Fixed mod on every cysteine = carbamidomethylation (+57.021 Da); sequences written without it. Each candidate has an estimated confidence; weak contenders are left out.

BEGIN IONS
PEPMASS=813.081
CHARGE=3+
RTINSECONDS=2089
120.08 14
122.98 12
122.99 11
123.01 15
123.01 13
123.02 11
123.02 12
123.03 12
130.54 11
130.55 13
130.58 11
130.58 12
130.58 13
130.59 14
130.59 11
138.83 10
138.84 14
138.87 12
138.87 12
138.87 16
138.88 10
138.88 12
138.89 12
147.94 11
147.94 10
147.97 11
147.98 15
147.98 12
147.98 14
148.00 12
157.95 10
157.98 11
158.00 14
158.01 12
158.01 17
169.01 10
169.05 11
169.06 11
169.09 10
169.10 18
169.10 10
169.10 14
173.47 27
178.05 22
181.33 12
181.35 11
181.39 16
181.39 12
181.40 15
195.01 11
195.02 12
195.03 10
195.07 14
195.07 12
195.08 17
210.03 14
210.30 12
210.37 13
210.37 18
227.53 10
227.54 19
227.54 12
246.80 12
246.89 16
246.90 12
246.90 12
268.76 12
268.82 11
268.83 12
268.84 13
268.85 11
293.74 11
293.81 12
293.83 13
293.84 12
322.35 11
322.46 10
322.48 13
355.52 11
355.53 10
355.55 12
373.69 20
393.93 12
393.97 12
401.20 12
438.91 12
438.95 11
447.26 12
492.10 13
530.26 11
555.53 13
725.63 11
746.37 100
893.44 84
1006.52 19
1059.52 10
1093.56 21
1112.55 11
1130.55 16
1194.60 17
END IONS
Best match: ATITNMGAELGALTSIFPSDAQTK
Confidence: very likely
Molecular formula: C105H173N27O37S | Theoretical neutral mass: 2436.2206 Da | Explained intensity: 22% | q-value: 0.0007 | Neutral mass: 2436.221 Da | Order taken from the database: A1-G11, P18-D20, A21-K24
Peak labels: y4 at 447.26 | y7 at 746.37 | y7^2+ at 373.69 | y8 at 893.44 | y9 at 1006.52 | y10 at 1093.56 | y11 at 1194.60 | b11 at 1059.52 | b12 at 1130.55 | b12-18 at 1112.55 | Imm-F at 120.08

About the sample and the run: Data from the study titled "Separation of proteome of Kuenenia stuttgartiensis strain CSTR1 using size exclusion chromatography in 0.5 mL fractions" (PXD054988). Taxon: Candidatus Kuenenia stuttgartensis. Cell extract of the anammox bacterium Kuenenia stuttgartiensis strain CSTR1 was separated by size exclusion chromatography into 0.5 mL fractions. Each fraction and the crude extract were analysed by shotgun proteomics to map protein elution profiles. Conditions of this sample: run type: fraction series; strain: CSTR1; material: cell extract; extract: size exclusion fraction F4 (0.5 mL); fraction: F4. Protein cleavage by trypsin. Note that the data were acquired on Orbitrap Fusion with HCD fragmentation.